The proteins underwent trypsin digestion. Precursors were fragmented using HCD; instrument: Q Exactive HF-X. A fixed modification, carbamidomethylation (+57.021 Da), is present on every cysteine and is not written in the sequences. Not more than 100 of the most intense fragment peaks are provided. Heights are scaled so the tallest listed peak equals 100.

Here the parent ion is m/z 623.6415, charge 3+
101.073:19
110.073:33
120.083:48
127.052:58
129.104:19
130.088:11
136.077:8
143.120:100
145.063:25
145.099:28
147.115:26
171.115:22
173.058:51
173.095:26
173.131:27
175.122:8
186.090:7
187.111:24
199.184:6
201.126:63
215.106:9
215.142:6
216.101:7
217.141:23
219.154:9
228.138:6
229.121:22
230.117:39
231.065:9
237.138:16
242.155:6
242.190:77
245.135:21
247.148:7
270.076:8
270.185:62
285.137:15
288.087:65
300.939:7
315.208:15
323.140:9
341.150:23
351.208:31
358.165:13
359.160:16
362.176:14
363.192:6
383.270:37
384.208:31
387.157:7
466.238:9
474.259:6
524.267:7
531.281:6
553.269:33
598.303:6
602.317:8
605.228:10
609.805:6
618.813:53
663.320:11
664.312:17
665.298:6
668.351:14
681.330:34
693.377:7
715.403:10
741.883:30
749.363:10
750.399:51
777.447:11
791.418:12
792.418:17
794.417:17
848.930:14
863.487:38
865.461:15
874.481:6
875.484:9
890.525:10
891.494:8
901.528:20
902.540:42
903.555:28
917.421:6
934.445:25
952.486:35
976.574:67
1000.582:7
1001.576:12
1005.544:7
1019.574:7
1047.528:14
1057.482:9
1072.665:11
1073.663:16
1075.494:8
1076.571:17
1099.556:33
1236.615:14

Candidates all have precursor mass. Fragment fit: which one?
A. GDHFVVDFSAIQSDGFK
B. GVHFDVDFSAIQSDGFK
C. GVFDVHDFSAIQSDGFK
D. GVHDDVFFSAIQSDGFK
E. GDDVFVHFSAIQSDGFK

Option E, GDDVFVHFSAIQSDGFK.

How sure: very high, 99%
What each peak is:
* 101.073 = imm Q
* 110.073 = imm H
* 120.083 = imm F
* 129.104 = y1-H2O
* 130.088 = y1-NH3
* 145.063 = a2
* 147.115 = y1
* 173.058 = b2
* 270.076 = b3-H2O
* 288.087 = b3
* 351.208 = y3
* 359.160 = a4
* 362.176 = internal-DVF
* 384.208 = internal-FVH
* 387.157 = b4
* 466.238 = y4
* 531.281 = internal-FVHF
* 553.269 = y5
* 609.805 = y11-H2O²⁺
* 618.813 = y11²⁺
* 663.320 = y6-H2O
* 668.351 = y12²⁺
* 681.330 = y6
* 741.883 = y13²⁺
* 791.418 = y14²⁺
* 794.417 = y7
* 848.930 = y15²⁺
* 865.461 = y8
* 917.421 = b8
* 952.486 = y9
* 1057.482 = b10-H2O
* 1075.494 = b10
* 1099.556 = y10
* 1236.615 = y11